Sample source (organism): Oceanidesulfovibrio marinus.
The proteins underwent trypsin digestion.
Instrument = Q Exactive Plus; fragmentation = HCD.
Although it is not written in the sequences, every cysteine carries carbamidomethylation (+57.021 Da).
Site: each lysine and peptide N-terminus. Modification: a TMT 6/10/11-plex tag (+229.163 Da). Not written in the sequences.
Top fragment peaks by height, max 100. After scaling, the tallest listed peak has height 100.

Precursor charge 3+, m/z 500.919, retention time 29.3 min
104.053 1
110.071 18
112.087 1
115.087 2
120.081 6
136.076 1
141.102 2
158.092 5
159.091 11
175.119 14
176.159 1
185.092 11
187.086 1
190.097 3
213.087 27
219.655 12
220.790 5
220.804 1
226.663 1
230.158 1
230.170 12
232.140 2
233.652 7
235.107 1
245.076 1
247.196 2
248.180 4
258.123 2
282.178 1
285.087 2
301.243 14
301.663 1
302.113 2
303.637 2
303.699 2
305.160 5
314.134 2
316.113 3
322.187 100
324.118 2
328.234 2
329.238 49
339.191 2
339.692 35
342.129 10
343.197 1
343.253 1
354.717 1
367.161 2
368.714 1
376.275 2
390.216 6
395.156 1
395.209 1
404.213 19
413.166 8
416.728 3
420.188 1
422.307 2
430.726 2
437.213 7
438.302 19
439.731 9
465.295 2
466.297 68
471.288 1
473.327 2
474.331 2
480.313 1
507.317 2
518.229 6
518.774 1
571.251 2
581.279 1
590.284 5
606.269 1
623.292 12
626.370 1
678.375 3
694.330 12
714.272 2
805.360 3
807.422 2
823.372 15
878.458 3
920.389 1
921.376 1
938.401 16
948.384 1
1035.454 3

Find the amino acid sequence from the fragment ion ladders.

Precursor at m/z 500.919 and 3+, hence neutral mass 1499.735 Da.

Starting from water plus a proton (19.018), the y series reads from the C-terminus:
y1 175.119: +156.101 = R
y2 322.187: +147.068 = F
y3 437.213: +115.026 = D
y4 623.292: +186.079 = W
y5 694.330: +71.038 = A
y6 823.372: +129.042 = E
y7 938.401: +115.029 = D
y8 1035.454: +97.053 = P
The gap from the last y ion to the whole peptide (MH+) is 465.29, which corresponds to a gap that fits H + V, after taking off the terminal +229.16 (order open)

b ions in order from the N-terminus, measured from a proton (1.007):
b1 329.238: +328.231 = V with the terminal +229.16
b2 466.297: +137.059 = H
b4 678.375: +212.078 = a gap that fits D + P (order open)
b5 807.422: +129.047 = E
b6 878.458: +71.036 = A

Answer: the peptide is VHPDEAWDFR, with calculated mass 1499.736 Da.

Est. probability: 0.99
Peak labels: 110.071: immonium H | 112.087: immonium R-NH3 | 120.081: immonium F | 158.092: y1-NH3+ | 159.091: immonium W | 175.119: y1+ | 185.092: internal PD-CO | 213.087: internal PD | 230.170: cleaved tag | 233.652: b2++ | 245.076: internal DE | 258.123: internal AW | 282.178: b3++ | 301.243: a1+ | 302.113: internal WD | 303.637: y4-NH3++ | 305.160: y2-NH3+ | 316.113: internal DEA | 322.187: y2+ | 324.118: internal PDE-H2O | 329.238: b1+ | 339.692: b4++ | 342.129: internal PDE | 395.209: b5-H2O++ | 404.213: b5++ | 413.166: internal PDEA | 420.188: y3-NH3+ | 430.726: b6-H2O++ | 437.213: y3+ | 438.302: a2+ | 439.731: b6++ | 466.297: b2+ | 518.229: y8++ | 581.279: b8-H2O++ | 590.284: b8++ | 606.269: y4-NH3+ | 623.292: y4+ | 678.375: b4+ | 694.330: y5+ | 714.272: internal PDEAWD | 805.360: y6-H2O+ | 807.422: b5+ | 823.372: y6+ | 878.458: b6+ | 920.389: y7-H2O+ | 921.376: y7-NH3+ | 938.401: y7+ | 1035.454: y8+